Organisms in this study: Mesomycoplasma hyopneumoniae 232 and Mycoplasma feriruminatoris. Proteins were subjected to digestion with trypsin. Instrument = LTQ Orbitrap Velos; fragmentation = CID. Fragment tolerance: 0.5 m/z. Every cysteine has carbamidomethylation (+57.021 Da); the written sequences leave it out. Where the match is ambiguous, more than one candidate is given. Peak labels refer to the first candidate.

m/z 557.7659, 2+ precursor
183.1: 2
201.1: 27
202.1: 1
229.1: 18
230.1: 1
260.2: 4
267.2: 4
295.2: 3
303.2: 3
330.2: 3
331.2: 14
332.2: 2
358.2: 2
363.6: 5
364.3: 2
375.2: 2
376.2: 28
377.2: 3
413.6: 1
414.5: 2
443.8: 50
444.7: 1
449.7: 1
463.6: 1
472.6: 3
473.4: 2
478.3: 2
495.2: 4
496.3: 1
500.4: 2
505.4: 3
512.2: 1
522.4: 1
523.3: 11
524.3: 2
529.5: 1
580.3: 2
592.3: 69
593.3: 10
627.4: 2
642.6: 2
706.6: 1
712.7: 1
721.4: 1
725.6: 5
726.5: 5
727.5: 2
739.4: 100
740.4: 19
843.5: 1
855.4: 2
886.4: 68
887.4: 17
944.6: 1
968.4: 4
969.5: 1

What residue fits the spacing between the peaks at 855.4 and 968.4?
A gap of 113.0 fits leucine or isoleucine (L/I), residue mass 113.1.

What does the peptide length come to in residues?
Number of residues: 9.

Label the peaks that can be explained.
260.2 y2+ +LK, 375.2 y3+ +D, 592.3 y5+ +GC, 739.4 y6+ +F, 886.4 y7+ +F, 443.8 y7++, 229.1 b2+ +DL, 376.2 b3+ +F, 523.3 b4+ +F, 580.3 b5+ +G, 855.4 b7+ +CD, 968.4 b8+ +L, 201.1 a2+, 495.2 a4+, 377.2 b3+ isotope, 524.3 b4+ isotope, 593.3 y5+ isotope, 887.4 y7+ isotope, 969.5 b8+ isotope

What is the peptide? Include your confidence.
1. DLFFGCDLK [secure, 99%]

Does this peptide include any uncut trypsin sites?
No missed sites.